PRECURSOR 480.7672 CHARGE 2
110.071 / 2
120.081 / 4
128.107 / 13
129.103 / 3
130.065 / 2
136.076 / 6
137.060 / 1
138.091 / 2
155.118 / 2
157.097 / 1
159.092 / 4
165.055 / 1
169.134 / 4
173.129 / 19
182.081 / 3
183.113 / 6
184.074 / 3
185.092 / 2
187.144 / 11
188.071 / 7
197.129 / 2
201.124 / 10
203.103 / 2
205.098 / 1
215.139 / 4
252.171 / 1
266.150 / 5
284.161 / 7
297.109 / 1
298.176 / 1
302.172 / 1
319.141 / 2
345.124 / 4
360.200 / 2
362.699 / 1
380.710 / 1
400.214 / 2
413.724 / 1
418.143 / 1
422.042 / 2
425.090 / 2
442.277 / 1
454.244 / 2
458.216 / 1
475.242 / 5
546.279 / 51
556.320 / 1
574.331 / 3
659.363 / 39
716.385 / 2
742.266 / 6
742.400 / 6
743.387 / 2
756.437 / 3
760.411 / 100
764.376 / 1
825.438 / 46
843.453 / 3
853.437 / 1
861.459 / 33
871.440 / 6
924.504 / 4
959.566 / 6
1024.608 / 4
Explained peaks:
- 159.092: W immonium
- 173.129: a2
- 183.113: b2-H2O
- 185.092: int TT-H2O
- 187.144: int TI-CO
- 197.129: int TI-H2O
- 201.124: b2
- 203.103: int TT
- 205.098: y1
- 215.139: int TI
- 284.161: b3-H2O
- 302.172: b3
- 319.141: y2
- 380.710: y6 2+
- 442.277: int TIAR
- 458.216: y3-NH3
- 475.242: y3
- 546.279: y4
- 659.363: y5
- 742.400: y6-H2O
- 743.387: y6-NH3
- 756.437: b7
- 760.411: y6
- 843.453: y7-H2O
- 861.459: y7
Assignment: VTTIARNW - 99%
Modified residues: none | Formula: C43H69N13O12 | Precursor error: +1.0 ppm | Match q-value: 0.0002 | Observed mass: 959.520 Da | Residues whose order the peaks leave open: none

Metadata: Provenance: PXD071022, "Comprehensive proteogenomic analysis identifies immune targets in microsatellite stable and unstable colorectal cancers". The sample originates from Homo sapiens. Conditions of this sample: material: primary tumor tissue (colon); clinical group: colorectal adenocarcinoma; extract: HLA class I peptides (W6/32 immunoprecipitation). Measurement was carried out with no protease digestion. Instrument used: Orbitrap Ascend.